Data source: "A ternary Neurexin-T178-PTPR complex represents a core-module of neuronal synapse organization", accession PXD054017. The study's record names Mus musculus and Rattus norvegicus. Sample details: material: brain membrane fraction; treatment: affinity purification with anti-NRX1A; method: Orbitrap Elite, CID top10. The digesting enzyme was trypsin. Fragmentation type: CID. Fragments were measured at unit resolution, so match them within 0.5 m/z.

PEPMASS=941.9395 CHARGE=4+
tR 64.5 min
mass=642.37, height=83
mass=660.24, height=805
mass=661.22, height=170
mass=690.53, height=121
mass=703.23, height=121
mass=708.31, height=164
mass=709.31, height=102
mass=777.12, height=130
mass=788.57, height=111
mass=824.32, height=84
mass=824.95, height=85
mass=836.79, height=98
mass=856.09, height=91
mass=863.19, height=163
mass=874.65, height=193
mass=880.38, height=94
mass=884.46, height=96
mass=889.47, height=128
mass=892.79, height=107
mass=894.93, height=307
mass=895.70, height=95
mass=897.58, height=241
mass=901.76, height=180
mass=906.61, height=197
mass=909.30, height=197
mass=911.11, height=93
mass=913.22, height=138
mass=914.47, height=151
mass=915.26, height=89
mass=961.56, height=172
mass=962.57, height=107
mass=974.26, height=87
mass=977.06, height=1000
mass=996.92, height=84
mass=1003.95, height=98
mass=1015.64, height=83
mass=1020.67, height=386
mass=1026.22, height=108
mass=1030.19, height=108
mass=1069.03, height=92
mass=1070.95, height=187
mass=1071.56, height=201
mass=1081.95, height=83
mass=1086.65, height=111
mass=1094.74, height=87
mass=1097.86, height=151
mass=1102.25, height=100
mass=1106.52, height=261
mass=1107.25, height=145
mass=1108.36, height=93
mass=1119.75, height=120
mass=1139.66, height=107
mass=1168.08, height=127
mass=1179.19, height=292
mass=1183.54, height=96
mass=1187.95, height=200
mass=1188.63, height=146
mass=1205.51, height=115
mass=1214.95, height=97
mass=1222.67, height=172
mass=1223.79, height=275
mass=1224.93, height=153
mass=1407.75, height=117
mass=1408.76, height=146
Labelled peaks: 977.06 -> y18++, 1020.67 -> y19++, 1223.79 -> y23++, 1106.52 -> y21++, 1187.95 -> y22++, 1070.95 -> y20++
Top candidate: TLSM[Oxidation]ENIQSLNAAYATSGPMYLSDHEGVASTTYPK at M+1, outside chance, 20% / TLSM[Oxidation]EN[Deamidated]IQSLNAAYATSGPMYLSDHEGVASTTYPK, outside chance, 20% / TLSM[Oxidation]ENIQ[Deamidated]SLNAAYATSGPMYLSDHEGVASTTYPK, outside chance, 10% / other, uncertain, 50%